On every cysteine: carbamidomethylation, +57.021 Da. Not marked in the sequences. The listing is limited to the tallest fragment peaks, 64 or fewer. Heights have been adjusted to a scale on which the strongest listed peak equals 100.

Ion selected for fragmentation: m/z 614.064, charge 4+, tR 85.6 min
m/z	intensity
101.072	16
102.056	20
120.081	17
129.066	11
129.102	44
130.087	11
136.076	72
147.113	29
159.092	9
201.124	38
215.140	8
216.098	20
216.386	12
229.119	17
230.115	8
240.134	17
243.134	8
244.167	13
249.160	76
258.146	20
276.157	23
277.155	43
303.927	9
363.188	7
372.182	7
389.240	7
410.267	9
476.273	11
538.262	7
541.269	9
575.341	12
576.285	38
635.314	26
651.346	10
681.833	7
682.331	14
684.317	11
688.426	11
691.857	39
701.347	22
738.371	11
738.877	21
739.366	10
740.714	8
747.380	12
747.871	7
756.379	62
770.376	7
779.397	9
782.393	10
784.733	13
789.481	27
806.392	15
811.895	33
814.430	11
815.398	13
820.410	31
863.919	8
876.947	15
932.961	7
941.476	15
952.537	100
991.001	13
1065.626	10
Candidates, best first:
- TNEKVELQELNDRFANYIEK [99%]
Modifications: none | Share of listed intensity explained: 53% | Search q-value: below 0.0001 | Protein match: Desmin (Des, P31001) | Residues: 105-124 | Organism: Mus musculus
Peak identities:
101.07	Q immonium
102.06	E immonium
120.08	F immonium
129.10	y1-18
130.09	y1-17
136.08	Y immonium
147.11	y1
201.12	int VE-28
215.14	int EL-28
216.10	b2
229.12	int VE
243.13	int EL
258.15	y2-18
276.16	y2
389.24	y3
635.31	y10^2
684.32	b6-17
691.86	y11^2
701.35	b6
747.38	y12-18^2
747.87	y12-17^2
756.38	y12^2
784.73	y19^3
811.90	y13-17^2
814.43	b7
820.41	y13^2
876.95	y14^2
932.96	y15-17^2
941.48	y15^2
991.00	y16^2
Likely co-fragmented peptide: YLYTLVITDK/2 at m/z 614.85, with b2 277.16, y3 363.19, y4 476.27, b4 541.27, y5 575.34, y6 688.43, y8 952.54, y9 1065.63

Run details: Taxonomy: Mus musculus. Experimental condition: genotype: wild type; health: healthy. Proteins were cut into peptides with trypsin. Precursors were fragmented using HCD; instrument: Q Exactive HF-X.